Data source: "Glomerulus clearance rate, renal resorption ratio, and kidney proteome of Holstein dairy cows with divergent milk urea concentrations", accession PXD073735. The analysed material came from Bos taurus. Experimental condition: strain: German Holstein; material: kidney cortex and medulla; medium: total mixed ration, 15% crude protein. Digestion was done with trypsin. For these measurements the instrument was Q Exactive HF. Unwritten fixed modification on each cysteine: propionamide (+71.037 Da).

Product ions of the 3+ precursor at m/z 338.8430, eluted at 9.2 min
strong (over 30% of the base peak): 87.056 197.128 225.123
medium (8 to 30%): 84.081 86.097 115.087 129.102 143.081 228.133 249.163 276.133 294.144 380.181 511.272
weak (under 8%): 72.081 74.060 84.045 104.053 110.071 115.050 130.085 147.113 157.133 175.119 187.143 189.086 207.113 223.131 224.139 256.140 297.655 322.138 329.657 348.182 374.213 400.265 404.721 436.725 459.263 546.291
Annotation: 74.060 Imm-T, 84.045 Imm-Q-NH3, 86.097 Imm-L/I, 104.053 Imm-M, 110.071 Imm-H, 115.087 a2, 143.081 b2, 175.119 y1, 256.140 y4 2+, 329.657 y5 2+, 348.182 y6-CH4SO 2+, 374.213 y3, 380.181 y6 2+, 404.721 y7-CH4SO 2+, 436.725 y7 2+, 511.272 y4
Ranked matches: {"AALTM(ox)HQAR": "99%"}
Modified residues: oxidation on M5; Theoretical neutral mass: 1013.5076 Da; Precursor mass error: -0.5 ppm; Explained intensity: 28%; Source protein: RUS family member 1 (RUSF1, G3N1G1); Residues: 206-214; Order not fixed by the main ion series: Q7-A8